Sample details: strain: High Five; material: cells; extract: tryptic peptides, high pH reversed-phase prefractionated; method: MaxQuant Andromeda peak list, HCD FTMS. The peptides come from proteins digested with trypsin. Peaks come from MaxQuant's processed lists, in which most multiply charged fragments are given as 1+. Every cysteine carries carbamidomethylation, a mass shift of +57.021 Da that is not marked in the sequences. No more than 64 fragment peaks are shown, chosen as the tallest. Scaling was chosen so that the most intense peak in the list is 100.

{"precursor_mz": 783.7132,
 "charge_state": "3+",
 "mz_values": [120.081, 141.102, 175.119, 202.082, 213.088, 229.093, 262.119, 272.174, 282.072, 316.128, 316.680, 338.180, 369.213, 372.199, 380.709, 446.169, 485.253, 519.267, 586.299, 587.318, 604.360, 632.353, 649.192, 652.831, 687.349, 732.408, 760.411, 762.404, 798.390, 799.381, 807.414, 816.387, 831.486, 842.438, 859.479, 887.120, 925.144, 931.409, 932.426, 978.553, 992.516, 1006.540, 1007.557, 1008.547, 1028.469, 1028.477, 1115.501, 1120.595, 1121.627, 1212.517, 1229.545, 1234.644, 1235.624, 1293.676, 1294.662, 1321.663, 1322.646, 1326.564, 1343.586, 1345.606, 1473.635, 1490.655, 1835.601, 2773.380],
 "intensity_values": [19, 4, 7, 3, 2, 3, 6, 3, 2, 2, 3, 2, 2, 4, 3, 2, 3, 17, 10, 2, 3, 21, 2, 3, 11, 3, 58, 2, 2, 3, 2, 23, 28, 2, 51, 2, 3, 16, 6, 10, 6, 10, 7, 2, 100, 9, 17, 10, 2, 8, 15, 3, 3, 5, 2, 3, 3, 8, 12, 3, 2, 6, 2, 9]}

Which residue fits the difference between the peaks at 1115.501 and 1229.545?
The residue matching the gap of 114.044 is asparagine (N), residue mass 114.043.

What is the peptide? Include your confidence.
RSQFLQVFNNSPDETTFYR
Reliability: 99%

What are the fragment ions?
120.081,imm(F)
175.119,y1
202.082,int. NS
213.088,int. PD
229.093,int. NN
262.119,int. FN
316.128,int. NNS
316.680,b5++
338.180,y2
372.199,b3
380.709,b6++
485.253,y3
519.267,b4
586.299,y4
604.360,a5
632.353,b5
687.349,y5
760.411,b6
816.387,y6
831.486,a7
859.479,b7
931.409,y7
978.553,a8
1006.540,b8
1028.469,y8
1115.501,y9
1120.595,b9
1212.517,y10-NH3
1229.545,y10
1234.644,b10
1293.676,a11
1321.663,b11
1326.564,y11-NH3
1343.586,y11
1473.635,y12-NH3
1490.655,y12